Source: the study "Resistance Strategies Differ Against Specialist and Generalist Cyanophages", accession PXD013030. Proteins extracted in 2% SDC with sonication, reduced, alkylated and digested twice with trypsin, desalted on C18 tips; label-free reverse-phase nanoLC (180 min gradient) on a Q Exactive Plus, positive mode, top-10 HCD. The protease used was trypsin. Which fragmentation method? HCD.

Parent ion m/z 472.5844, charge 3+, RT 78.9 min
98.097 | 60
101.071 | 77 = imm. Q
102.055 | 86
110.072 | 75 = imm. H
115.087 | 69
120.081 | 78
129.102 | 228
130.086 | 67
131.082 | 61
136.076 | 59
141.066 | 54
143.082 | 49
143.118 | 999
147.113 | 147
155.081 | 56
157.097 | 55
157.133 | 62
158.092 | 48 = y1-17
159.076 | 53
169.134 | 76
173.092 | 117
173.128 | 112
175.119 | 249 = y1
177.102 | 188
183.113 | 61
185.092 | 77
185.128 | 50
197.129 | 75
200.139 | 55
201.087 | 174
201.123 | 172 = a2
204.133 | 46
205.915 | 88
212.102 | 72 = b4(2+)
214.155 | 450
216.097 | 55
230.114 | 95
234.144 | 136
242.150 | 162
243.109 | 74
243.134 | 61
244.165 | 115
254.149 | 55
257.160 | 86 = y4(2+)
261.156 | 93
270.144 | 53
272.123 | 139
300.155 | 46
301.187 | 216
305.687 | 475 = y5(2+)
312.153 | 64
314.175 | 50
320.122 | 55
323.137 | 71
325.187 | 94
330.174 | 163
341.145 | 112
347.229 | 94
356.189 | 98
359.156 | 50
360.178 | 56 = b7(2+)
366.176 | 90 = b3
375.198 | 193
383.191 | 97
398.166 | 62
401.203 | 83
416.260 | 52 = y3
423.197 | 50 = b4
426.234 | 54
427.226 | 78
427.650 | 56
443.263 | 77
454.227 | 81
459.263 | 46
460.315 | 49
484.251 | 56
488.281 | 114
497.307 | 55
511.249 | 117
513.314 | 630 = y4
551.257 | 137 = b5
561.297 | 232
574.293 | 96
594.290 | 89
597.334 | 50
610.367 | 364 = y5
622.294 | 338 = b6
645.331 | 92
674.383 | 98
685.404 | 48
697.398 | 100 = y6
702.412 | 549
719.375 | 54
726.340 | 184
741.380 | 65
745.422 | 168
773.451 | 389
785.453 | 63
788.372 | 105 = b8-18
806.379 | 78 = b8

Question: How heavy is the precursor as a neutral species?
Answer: (m/z − 1.00728) × 3 = 1414.731 Da.

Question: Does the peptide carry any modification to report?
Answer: Modifications to report: none.

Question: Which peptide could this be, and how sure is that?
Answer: DIHGQAPSPPIQR
Confidence in the match: 0.99

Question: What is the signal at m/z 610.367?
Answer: The ion at m/z 610.367 is y5, corresponding to the last 5 residues (PPIQR), charge 1+.

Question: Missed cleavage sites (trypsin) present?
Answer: Missed cleavages: none.